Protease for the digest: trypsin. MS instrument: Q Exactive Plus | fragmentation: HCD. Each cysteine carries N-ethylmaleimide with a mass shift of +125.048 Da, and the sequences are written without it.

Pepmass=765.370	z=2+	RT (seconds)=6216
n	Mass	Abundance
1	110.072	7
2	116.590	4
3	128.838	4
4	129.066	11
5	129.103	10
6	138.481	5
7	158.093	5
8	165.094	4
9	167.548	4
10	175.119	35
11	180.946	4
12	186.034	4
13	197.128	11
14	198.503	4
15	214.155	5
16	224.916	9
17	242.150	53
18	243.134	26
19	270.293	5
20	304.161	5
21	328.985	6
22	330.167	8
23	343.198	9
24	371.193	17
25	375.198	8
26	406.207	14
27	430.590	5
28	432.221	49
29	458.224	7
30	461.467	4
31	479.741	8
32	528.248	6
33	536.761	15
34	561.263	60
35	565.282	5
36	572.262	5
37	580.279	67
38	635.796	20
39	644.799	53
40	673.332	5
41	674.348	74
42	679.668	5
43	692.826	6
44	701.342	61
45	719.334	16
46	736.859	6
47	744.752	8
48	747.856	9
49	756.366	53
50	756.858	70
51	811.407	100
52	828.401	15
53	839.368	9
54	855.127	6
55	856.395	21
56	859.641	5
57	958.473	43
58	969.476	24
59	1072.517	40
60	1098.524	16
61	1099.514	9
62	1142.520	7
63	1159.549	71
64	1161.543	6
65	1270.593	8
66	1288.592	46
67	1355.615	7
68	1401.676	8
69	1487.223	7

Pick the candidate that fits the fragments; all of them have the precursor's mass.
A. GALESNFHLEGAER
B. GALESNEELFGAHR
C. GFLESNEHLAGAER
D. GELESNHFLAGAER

GALESNFHLEGAER, labeled A. Matches among the b and y ions: 29 for A, 18 for B, 7 for C and 7 for D.

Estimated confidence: near certain
Fragment matches:
imm H	110.072
b2	129.066
y1-17	158.093
y1	175.119
a3	214.155
b3	242.150
LE internal	243.134
y2	304.161
LES internal	330.167
a4	343.198
b4	371.193
y3	375.198
y7^2+	406.207
y4	432.221
b5	458.224
y8^2+	479.741
y9-17^2+	528.248
y9^2+	536.761
y5	561.263
b6	572.262
y10^2+	580.279
y11-18^2+	635.796
y11^2+	644.799
y6	674.348
y12-17^2+	692.826
y12^2+	701.342
b7	719.334
y13^2+	736.859
parent-18^2+	756.366
parent-17^2+	756.858
y7	811.407
a8	828.401
b8-17	839.368
b8	856.395
y8	958.473
b9	969.476
y9	1072.517
b10	1098.524
y10-17	1142.520
y10	1159.549
y11	1288.592
b13	1355.615
y12	1401.676